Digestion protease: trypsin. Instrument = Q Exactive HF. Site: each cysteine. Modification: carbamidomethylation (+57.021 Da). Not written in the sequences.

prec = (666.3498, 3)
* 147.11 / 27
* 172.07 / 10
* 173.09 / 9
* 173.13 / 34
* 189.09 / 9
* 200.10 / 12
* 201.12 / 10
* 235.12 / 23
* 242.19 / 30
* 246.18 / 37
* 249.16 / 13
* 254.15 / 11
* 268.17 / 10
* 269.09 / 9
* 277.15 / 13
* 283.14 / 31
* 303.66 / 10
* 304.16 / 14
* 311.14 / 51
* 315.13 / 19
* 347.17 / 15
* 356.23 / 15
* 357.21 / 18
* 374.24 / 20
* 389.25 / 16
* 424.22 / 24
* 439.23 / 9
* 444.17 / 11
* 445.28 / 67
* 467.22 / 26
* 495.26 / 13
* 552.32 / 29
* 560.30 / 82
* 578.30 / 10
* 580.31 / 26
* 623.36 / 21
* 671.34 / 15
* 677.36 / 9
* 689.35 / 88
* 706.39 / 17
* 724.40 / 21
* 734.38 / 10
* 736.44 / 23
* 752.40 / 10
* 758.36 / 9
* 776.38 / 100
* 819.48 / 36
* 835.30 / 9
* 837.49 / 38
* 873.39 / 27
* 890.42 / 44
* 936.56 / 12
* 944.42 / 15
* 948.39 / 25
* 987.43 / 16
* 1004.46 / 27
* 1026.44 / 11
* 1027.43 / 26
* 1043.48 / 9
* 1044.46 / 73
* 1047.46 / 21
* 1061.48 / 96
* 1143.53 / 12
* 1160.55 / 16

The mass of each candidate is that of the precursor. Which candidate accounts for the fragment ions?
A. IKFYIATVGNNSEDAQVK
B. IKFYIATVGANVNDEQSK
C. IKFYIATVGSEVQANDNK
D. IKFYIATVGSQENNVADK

A, peptide IKFYIATVGNNSEDAQVK. Series b and y, matched ions: 17 for A, 11 for B, 10 for C and 10 for D.

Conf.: 0.98
Interpreted peaks:
- 147.11: y1
- 172.07: int. GN
- 173.09: int. AT
- 173.13: int. TV-CO
- 200.10: int. AQ
- 201.12: int. TV
- 242.19: b2
- 246.18: y2
- 249.16: int. YI-CO
- 277.15: int. YI
- 283.14: int. FY-CO
- 311.14: int. FY
- 315.13: int. DAQ
- 356.23: y3-H2O
- 357.21: y3-NH3
- 374.24: y3
- 389.25: b3
- 424.22: int. FYI
- 439.23: int. KFY
- 445.28: y4
- 495.26: int. FYIA
- 552.32: b4
- 560.30: y5
- 671.34: y6-H2O
- 689.35: y6
- 736.44: b6
- 758.36: y7-H2O
- 776.38: y7
- 819.48: b7-H2O
- 837.49: b7
- 873.39: y8-NH3
- 890.42: y8
- 936.56: b8
- 987.43: y9-NH3
- 1004.46: y9
- 1043.48: y10-H2O
- 1044.46: y10-NH3
- 1061.48: y10
- 1143.53: y11-NH3
- 1160.55: y11